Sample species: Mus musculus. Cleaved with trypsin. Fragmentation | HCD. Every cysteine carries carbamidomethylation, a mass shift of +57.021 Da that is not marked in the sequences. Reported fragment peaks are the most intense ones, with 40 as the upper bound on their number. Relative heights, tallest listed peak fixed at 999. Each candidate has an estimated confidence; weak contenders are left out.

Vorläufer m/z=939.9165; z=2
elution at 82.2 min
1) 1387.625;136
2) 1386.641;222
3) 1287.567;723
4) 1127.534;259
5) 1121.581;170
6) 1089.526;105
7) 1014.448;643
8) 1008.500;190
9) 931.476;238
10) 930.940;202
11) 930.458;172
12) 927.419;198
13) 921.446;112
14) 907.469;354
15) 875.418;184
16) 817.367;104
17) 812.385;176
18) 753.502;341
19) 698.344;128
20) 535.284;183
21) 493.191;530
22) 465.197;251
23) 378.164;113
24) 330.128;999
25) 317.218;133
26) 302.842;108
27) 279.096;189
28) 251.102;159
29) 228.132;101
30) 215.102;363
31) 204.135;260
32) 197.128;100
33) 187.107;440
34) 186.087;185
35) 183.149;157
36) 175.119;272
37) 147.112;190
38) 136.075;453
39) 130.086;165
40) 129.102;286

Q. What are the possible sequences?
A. {"DVDYVCISDNYW[Dioxidation]LGK": "fairly confident"}

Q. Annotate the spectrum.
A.
ion	m/z
b_3	330.13
y_10	1287.57
y_8	1014.45
b_4	493.19
imm(Y)	136.08
a_2	187.11
b_2	215.10
y_1-H2O	129.10
y_2	204.14
y_9	1127.53
a_4	465.20
y_11	1386.64
y_7	927.42
y_1	147.11
int(DY)	279.10
y_4	535.28
y_6	812.39
y_1-NH3	130.09
int(DY-CO)	251.10
y_3	317.22
y_5	698.34
int(VDY)	378.16